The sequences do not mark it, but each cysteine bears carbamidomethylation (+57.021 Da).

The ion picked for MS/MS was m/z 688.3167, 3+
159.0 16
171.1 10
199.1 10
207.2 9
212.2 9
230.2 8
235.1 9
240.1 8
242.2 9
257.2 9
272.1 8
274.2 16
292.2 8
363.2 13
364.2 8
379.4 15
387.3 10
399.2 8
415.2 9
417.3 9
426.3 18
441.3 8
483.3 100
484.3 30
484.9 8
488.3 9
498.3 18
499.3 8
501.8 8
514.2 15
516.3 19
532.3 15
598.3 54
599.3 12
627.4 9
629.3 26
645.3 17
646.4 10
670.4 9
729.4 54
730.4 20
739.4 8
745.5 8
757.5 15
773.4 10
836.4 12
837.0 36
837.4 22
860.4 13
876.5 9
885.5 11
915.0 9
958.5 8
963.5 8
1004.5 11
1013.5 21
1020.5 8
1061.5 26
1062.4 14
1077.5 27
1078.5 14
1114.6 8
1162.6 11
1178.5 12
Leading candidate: TPMSVLQQTGGSM(+15.99)MDGPGPR, probability 75%; or TPMSVLQQTGGSMM(+15.99)DGPGPR, probability 15%; or TPM(+15.99)SVLQQTGGSMMDGPGPR, probability 5%
Species: Mus musculus
Ion assignments for the first candidate:
272.1 y2
426.3 y4
483.3 y5
242.2 y5^2+
598.3 y6
729.4 y7
876.5 y8
963.5 y9
1020.5 y10
1077.5 y11
1178.5 y12
199.1 b2
417.3 b4
516.3 b5
629.3 b6
757.5 b7
885.5 b8
399.2 b4-H2O
498.3 b5-H2O
739.4 b7-H2O
171.1 a2
488.3 a5
958.5 a9
484.3 y5 isotope
499.3 b5-H2O isotope
599.3 y6 isotope
730.4 y7 isotope
1078.5 y11 isotope

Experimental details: In terms of species, the sample is from Mus musculus. The sample: strain: embryonic stem cells; material: nuclear extract; genotype: FLAG-BMAL1 expressing; treatment: anti-FLAG immunoprecipitation; extract: anti-FLAG pull-down, on-bead tryptic digest. Digestion was done with trypsin. Data were collected with HCD fragmentation on LTQ Orbitrap. Expect fragment mass errors of up to 0.5 m/z.